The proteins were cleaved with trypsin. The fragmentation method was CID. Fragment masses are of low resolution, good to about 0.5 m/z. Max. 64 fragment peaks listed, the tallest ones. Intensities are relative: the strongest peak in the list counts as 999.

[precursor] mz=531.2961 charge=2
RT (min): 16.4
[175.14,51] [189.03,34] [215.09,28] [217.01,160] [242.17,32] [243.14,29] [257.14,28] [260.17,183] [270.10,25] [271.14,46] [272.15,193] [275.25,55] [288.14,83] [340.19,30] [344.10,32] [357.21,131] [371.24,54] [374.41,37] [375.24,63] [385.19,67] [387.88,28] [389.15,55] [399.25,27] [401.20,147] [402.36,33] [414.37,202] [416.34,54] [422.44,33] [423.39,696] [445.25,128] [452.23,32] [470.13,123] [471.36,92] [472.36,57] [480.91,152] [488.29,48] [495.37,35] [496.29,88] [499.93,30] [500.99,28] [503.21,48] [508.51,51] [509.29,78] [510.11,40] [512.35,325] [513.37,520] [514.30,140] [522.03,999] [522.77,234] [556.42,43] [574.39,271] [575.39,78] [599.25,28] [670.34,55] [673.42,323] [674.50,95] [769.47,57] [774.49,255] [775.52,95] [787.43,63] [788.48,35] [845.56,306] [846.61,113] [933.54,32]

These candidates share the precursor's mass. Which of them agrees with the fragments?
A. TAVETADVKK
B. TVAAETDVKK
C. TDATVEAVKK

Choose C, TDATVEAVKK.

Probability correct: 0.99
Peaks accounted for: 275.25 (y_2), 374.41 (y_3), 445.25 (y_4), 574.39 (y_5), 673.42 (y_6), 774.49 (y_7), 387.88 (y_7++), 845.56 (y_8), 423.39 (y_8++), 480.91 (y_9++), 217.01 (b_2), 288.14 (b_3), 389.15 (b_4), 488.29 (b_5), 787.43 (b_8), 257.14 (y_2-H2O), 357.21 (y_3-NH3), 556.42 (y_5-H2O), 414.37 (y_8-H2O++), 270.10 (b_3-H2O), 371.24 (b_4-H2O), 599.25 (b_6-H2O), 670.34 (b_7-H2O), 769.47 (b_8-H2O), 189.03 (a_2), 260.17 (a_3), 522.03 (prec-H2O++), 575.39 (y_5 M+1), 674.50 (y_6 M+1), 775.52 (y_7 M+1), 788.48 (b_8 M+1), 846.61 (y_8 M+1)